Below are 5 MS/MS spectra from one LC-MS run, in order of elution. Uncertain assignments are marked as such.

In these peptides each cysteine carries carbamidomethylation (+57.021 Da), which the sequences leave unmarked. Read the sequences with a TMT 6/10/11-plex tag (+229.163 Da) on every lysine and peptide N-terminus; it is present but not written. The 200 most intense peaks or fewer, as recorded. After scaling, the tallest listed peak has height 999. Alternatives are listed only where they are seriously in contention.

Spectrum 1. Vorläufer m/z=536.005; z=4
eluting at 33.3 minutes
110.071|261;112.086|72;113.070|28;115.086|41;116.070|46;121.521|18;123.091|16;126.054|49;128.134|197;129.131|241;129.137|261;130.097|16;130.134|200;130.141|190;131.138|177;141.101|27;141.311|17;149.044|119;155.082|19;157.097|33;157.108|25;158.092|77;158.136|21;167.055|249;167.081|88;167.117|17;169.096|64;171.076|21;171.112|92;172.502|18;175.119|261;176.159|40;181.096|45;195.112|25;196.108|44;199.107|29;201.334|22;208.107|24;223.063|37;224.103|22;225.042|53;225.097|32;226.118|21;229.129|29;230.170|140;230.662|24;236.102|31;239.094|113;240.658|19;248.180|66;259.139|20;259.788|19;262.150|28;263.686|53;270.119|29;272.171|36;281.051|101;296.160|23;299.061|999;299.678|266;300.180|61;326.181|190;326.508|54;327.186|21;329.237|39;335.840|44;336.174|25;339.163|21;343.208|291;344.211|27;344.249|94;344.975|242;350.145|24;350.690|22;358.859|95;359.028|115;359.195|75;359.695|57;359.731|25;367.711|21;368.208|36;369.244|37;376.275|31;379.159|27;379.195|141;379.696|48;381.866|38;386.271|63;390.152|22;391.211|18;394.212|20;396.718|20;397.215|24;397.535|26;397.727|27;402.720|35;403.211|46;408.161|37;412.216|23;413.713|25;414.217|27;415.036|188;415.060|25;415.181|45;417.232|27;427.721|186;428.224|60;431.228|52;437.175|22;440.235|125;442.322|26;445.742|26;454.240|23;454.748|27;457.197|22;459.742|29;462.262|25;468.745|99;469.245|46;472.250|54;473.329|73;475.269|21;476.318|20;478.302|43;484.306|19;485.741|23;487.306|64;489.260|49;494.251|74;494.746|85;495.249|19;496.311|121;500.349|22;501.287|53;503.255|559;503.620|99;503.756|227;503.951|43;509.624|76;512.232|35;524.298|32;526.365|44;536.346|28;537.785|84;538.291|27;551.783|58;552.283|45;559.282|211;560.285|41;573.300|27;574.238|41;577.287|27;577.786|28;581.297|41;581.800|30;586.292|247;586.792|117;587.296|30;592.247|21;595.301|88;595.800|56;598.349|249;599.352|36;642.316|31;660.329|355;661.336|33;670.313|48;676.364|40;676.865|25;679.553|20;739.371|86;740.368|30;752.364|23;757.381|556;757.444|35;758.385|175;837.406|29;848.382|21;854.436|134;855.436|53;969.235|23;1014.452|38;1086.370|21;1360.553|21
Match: RPDHSGGS(ph)PSPPTSEPAR
ID confidence: 0.75
Also possible: RPDHS(ph)GGSPSPPTSEPAR (0.20)
Protein's organism: Homo sapiens; Precursor neutral mass: 2139.991 Da
Marked peaks (first sequence): 503.26 b8-H3PO4^2+ | 757.38 y7 | 660.33 y6 | 343.21 y3 | 299.68 b3^2+ | 129.14 reporter | 175.12 y1 | 110.07 H immonium | 598.35 b3 | 129.13 reporter | 503.76 b8-H3PO4^2+ 13C | 559.28 y5 | 130.13 reporter | 128.13 reporter | 326.18 y3-NH3 | 130.14 reporter | 427.72 y8^2+ | 131.14 reporter | 758.39 y7 13C | 379.20 y7^2+ | 230.17 tag ion | 854.44 y8 | 440.24 b6^2+ | 468.75 b7^2+ | 171.11 PT-CO internal | 595.30 b10-H3PO4^2+ | 739.37 y7-H2O | 158.09 y1-NH3 | 112.09 R-NH3 immonium | 169.10 PA internal | 386.27 b1 | 300.18 b3^2+ 13C | 428.22 y8^2+ 13C | 551.78 b9-H3PO4^2+ | 595.80 b10-H3PO4^2+ 13C | 472.25 y4 | 855.44 y8 13C | 431.23 b6-H2O^2+ | 379.70 y7^2+ 13C | 403.21 b5-NH3^2+ | 469.25 b7^2+ 13C | 552.28 b9-H3PO4^2+ 13C | 415.18 PTSE internal | 181.10 PT-H2O internal | 560.29 y5 13C | 368.21 b4^2+ | 599.35 b3 13C | 512.23 PPTSE internal | 402.72 b5-H2O^2+ | 661.34 y6 13C | 225.10 HS internal | 642.32 y6-H2O | 740.37 y7-H2O 13C | 459.74 b7-H2O^2+ | 199.11 PT internal | 837.41 y8-NH3 | 229.13 y2-NH3 | 141.10 PA-CO internal | 344.21 y3 13C | 195.11 PP internal | 157.11 y1-H2O | 350.15 PDH internal | 454.24 y4-H2O | 296.16 PPT internal | 437.18 PDHS internal | 327.19 y3-NH3 13C | 167.12 PP-CO internal

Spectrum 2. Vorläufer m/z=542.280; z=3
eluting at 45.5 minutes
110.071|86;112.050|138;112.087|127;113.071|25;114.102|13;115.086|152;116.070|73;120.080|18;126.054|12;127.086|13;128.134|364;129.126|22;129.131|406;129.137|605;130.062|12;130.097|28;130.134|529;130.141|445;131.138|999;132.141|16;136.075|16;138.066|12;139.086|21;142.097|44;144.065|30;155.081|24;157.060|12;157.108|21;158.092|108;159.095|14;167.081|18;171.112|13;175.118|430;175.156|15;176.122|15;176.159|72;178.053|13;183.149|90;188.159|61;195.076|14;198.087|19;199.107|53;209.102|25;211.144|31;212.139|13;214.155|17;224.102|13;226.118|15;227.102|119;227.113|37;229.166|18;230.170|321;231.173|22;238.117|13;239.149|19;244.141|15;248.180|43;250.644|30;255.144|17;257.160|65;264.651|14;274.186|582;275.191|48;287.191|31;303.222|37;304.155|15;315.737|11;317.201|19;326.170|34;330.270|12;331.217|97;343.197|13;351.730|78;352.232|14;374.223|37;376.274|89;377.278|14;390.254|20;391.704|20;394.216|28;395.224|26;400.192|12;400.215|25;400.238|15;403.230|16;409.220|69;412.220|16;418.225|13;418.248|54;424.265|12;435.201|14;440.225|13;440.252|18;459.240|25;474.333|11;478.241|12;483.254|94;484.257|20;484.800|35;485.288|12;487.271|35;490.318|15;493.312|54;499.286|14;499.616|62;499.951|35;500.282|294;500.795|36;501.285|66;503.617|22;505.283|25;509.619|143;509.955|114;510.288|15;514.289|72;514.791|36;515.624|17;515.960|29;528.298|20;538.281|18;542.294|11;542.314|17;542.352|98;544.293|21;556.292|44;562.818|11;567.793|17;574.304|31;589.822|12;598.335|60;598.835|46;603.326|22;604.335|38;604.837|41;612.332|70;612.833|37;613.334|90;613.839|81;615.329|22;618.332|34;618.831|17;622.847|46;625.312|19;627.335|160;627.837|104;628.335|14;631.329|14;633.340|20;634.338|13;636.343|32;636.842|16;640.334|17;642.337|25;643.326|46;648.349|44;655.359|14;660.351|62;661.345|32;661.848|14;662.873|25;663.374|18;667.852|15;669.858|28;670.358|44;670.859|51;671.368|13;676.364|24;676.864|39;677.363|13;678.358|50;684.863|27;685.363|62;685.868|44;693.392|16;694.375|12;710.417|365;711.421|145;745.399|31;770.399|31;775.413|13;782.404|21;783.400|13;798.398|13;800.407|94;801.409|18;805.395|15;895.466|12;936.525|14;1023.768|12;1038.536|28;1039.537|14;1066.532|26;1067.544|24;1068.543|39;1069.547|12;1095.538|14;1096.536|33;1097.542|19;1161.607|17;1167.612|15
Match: TSSSS(ph)RPLPEVR
ID confidence: 0.50
Also possible: TSSS(ph)SRPLPEVR (0.40); TSS(ph)SSRPLPEVR (0.05)
Protein's organism: Homo sapiens; Precursor neutral mass: 1623.818 Da
Marked peaks (first sequence): 131.14 reporter | 129.14 reporter | 274.19 y2 | 130.13 reporter | 130.14 reporter | 175.12 y1 | 129.13 reporter | 710.42 y6 | 128.13 reporter | 230.17 tag ion | 500.28 y4 | 627.34 b10-H3PO4^2+ | 711.42 y6 13C | 509.62 prec-H3PO4^3+ | 112.09 R-NH3 immonium | 227.10 PE internal | 509.96 prec-H3PO4^3+ 13C | 158.09 y1-NH3 | 627.84 b10-H3PO4^2+ 13C | 331.22 b1 | 483.25 y4-NH3 | 183.15 PL-CO internal | 514.29 b8-H3PO4^2+ | 409.22 b6-H3PO4^2+ | 501.29 y4 13C | 257.16 y2-NH3 | 418.25 b2 | 199.11 PE-CO internal | 275.19 y2 13C | 676.86 b11-H3PO4^2+ | 303.22 a1 | 514.79 b8-H3PO4^2+ 13C | 487.27 b3-H2O | 326.17 PEV internal | 574.30 b4-H2O | 211.14 PL internal | 250.64 y4^2+ | 505.28 b3 | 231.17 tag ion 13C | 129.13 reporter | 157.11 y1-H2O | 390.25 a2 | 484.26 y4-NH3 13C | 693.39 y6-NH3 | 403.23 y3 | 132.14 reporter 13C | 510.29 prec-H3PO4^3+ 13C2 | 176.12 y1 13C | 400.24 b2-H2O | 628.34 b10-H3PO4^2+ 13C2 | 159.10 y1-NH3 13C | 677.36 b11-H3PO4^2+ 13C | 562.82 b9-H3PO4^2+

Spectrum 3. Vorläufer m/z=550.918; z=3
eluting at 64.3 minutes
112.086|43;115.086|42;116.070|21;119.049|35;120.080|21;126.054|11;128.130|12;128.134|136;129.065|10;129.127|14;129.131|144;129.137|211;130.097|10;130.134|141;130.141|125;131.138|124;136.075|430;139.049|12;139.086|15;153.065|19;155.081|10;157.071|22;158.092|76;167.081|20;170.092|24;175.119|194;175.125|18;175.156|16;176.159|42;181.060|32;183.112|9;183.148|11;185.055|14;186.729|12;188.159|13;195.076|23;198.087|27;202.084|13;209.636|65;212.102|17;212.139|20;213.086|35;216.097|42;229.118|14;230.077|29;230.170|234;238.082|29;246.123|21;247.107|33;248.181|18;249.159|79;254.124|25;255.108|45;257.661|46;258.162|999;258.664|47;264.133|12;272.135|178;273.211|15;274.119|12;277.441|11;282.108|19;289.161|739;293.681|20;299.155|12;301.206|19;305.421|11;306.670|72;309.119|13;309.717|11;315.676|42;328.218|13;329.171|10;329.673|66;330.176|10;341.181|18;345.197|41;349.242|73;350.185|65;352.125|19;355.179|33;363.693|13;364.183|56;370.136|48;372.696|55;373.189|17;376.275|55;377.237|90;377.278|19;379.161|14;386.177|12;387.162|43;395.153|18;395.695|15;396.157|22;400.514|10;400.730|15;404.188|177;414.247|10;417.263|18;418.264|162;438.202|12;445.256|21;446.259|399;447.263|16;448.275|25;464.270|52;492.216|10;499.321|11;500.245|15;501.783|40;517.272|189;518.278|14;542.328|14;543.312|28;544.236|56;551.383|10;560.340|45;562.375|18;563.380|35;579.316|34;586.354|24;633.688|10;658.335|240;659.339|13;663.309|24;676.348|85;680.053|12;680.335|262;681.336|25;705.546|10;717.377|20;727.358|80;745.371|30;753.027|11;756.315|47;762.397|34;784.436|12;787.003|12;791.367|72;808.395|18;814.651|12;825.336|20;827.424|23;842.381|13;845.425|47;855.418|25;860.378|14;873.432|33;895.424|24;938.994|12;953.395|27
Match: FS(ph)PDSQYIDNR
ID confidence: 0.99
Theoretical neutral mass: 1649.7290 Da; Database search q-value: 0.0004; Protein's organism: Homo sapiens; Precursor neutral mass: 1649.732 Da; Residues the ladder does not order: P3-D4
Marked peaks: 289.16 y2 | 136.08 Y immonium | 446.26 b2-H3PO4 | 680.34 y5 | 658.34 b4-H3PO4 | 230.17 tag ion | 129.14 reporter | 175.12 y1 | 517.27 y4 | 272.14 y2-NH3 | 404.19 y3 | 129.13 reporter | 130.13 reporter | 128.13 reporter | 130.14 reporter | 131.14 reporter | 377.24 b1 | 158.09 y1-NH3 | 349.24 a1 | 791.37 y6-NH3 | 544.24 b2 | 756.32 b4 | 112.09 R-NH3 immonium | 387.16 y3-NH3 | 216.10 SQ internal | 213.09 PD internal | 873.43 b6-H3PO4 | 745.37 b5-H3PO4 | 230.08 DN internal | 543.31 b3-H3PO4 | 198.09 SQ-H2O internal | 953.40 b6-H2O | 681.34 y5 13C | 663.31 y5-NH3 | 895.42 y7 | 120.08 F immonium | 825.34 b5-H2O | 808.40 y6 | 447.26 b2-H3PO4 13C | 500.25 y4-NH3 | 395.70 y6-H2O^2+ | 379.16 SQY internal | 229.12 ID internal | 129.13 reporter | 518.28 y4 13C | 202.08 DN-CO internal | 659.34 b4-H3PO4 13C | 386.18 y3-H2O | 128.13 reporter

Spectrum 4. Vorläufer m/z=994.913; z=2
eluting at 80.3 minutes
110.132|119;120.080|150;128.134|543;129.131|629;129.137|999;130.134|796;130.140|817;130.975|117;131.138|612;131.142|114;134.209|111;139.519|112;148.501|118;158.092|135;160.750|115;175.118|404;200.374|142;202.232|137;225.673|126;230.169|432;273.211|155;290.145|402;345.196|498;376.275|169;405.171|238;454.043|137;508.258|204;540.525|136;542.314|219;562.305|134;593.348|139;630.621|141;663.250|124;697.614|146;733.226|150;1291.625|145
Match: DYLS(ph)SSFLCSDDDR
ID confidence: 0.35
Also possible: DYLSS(ph)SFLCSDDDR (0.25); DYLSSS(ph)FLCSDDDR (0.15); DYLSSSFLCS(ph)DDDR (0.10)
Protein's organism: Homo sapiens; Precursor neutral mass: 1987.811 Da
Marked peaks (first sequence): 129.14 reporter | 130.14 reporter | 130.13 reporter | 129.13 reporter | 131.14 reporter | 128.13 reporter | 345.20 b1 | 230.17 tag ion | 175.12 y1 | 290.15 y2 | 405.17 y3 | 508.26 b2 | 120.08 F immonium | 593.35 a3 | 158.09 y1-NH3 | 131.14 reporter

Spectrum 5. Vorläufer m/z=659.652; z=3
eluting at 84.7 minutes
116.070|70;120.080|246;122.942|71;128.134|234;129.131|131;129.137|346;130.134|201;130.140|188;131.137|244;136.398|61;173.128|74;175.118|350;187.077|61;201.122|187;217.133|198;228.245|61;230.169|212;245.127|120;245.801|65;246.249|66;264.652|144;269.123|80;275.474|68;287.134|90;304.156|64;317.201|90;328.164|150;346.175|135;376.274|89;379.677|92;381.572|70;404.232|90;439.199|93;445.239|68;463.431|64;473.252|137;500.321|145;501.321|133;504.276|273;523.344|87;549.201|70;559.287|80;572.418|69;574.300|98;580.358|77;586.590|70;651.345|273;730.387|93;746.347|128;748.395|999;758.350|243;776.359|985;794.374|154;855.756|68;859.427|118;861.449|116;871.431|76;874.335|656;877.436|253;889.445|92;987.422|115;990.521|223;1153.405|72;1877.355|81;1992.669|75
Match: SSS(ph)TSDILEPFTVER
ID confidence: 0.65
Also possible: SSST(ph)SDILEPFTVER (0.20); SSSTS(ph)DILEPFTVER (0.15)
Protein's organism: Homo sapiens; Precursor neutral mass: 1975.934 Da
Marked peaks (first sequence): 748.40 y6 | 776.36 b6-H3PO4 | 874.34 b6 | 175.12 y1 | 129.14 reporter | 651.35 y5 | 504.28 y4 | 877.44 y7 | 120.08 F immonium | 131.14 reporter | 128.13 reporter | 990.52 y8 | 230.17 tag ion | 130.13 reporter | 217.13 PF-CO internal | 130.14 reporter | 201.12 TV internal | 328.16 PFT-H2O internal | 473.25 b3-H3PO4 | 346.18 PFT internal | 129.13 reporter | 245.13 PF internal | 859.43 y7-H2O | 987.42 b7 | 574.30 b4-H3PO4 | 730.39 y6-H2O | 889.45 b7-H3PO4 | 317.20 b1 | 287.13 y2-NH3 | 404.23 b2 | 173.13 TV-CO internal | 445.24 PFTV internal | 304.16 y2

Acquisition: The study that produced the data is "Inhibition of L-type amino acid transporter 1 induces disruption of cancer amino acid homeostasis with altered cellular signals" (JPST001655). Biological source: Homo sapiens. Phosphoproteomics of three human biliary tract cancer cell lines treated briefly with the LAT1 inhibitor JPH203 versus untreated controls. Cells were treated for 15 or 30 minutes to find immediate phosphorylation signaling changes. The sample: material: biliary tract cancer cells; strain: KKU-055; time: 30 min; extract: Fe(III)-IMAC phosphopeptide enrichment. Protease for the digest: trypsin. Acquired on Q Exactive.